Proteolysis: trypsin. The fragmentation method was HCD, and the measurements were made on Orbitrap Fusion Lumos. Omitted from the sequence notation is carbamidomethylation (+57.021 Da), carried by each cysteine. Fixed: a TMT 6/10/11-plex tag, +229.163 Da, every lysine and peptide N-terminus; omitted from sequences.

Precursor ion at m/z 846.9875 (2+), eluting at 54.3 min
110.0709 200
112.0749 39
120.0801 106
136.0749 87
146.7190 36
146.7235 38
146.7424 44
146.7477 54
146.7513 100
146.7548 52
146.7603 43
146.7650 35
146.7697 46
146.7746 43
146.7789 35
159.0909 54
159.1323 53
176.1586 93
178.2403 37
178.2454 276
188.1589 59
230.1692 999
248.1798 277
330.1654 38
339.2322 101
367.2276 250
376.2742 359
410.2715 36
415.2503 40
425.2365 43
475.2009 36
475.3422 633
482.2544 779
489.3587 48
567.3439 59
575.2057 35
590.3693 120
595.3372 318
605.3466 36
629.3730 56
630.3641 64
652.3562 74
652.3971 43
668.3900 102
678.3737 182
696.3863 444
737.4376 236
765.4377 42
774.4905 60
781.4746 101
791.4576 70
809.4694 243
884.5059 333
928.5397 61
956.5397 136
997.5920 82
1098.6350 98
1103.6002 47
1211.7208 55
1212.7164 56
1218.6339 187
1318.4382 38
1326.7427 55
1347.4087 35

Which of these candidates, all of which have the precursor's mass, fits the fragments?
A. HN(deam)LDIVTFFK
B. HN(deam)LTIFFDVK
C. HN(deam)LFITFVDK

B, that is, HN(deam)LTIFFDVK.

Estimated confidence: very high
Peak annotations:
y1: 376.2742
y2: 475.3422
y3: 590.3693
y4: 737.4376
y5: 884.5059
y6: 997.5920
y7: 1098.6350
y8: 1211.7208
y9: 1326.7427
b1: 367.2276
b2: 482.2544
b3: 595.3372
b4: 696.3863
b5: 809.4694
b6: 956.5397
b7: 1103.6002
b8: 1218.6339
b4-H2O: 678.3737
b5-H2O: 791.4576
a1: 339.2322
a3: 567.3439
a4: 668.3900
a5: 781.4746
a6: 928.5397
internal N(deam)LT: 330.1654
immonium H: 110.0709
immonium F: 120.0801
whole tag: 230.1692
y8 M+1: 1212.7164